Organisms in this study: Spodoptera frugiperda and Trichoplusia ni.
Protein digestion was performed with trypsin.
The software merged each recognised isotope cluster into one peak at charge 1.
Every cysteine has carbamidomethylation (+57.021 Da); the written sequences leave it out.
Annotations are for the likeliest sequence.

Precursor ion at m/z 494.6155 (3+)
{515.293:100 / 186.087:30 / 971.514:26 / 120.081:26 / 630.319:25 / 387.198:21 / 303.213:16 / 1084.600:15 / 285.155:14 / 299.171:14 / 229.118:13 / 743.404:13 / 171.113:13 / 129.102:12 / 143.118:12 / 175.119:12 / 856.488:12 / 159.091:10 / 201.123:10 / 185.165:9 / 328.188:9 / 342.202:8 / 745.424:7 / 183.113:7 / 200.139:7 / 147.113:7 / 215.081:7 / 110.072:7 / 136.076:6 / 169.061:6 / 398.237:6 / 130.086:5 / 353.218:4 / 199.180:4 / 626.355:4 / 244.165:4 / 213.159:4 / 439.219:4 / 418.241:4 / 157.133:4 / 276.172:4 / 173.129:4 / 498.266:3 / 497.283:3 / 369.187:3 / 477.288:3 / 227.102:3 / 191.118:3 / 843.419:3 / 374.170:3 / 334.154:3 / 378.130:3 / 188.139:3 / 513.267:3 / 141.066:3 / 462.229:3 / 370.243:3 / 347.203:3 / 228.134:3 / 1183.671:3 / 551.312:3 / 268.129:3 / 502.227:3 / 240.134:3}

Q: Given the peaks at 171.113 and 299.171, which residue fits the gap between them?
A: The gap is 128.058, which matches glutamine (Q), residue mass 128.059.

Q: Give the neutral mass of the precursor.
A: 1480.825 Da, which is the difference m/z − 1.00728 multiplied by 3.

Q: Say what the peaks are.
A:
147.113 y1 +K
303.213 y2 +R
418.241 y3 +D
515.293 y4 +P
630.319 y5 +D
743.404 y6 +I
856.488 y7 +L
971.514 y8 +D
1084.600 y9 +I
1183.671 y10 +V
171.113 b2 +LG
299.171 b3 +Q
398.237 b4 +V
626.355 b6 +ID
129.102 y1-H2O
130.086 y1-NH3
497.283 y4-H2O
498.266 y4-NH3
143.118 a2
370.243 a4
185.165 internal-VI-CO
186.087 internal-GQ
200.139 internal-QV-CO
201.123 internal-ID-CO
213.159 internal-VI
228.134 internal-QV
229.118 internal-ID
285.155 internal-GQV
328.188 internal-VID
342.202 internal-IDL
369.187 internal-PDR

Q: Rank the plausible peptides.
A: LGQVIDLIDPDRK
Estimated confidence: high, 99%

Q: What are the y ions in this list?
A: y1, y2, y3, y4, y5, y6, y7, y8, y9 and y10.

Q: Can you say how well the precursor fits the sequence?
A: Calculation gives m/z 494.6156, hence an error of -0.2 ppm.

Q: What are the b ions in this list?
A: b2, b3, b4 and b6.

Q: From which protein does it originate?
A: Alanine--tRNA ligase (LOC118263761, A0A9R0EGM3, Spodoptera frugiperda), residues 796 to 808; the same sequence is also encoded elsewhere (other genes: 2).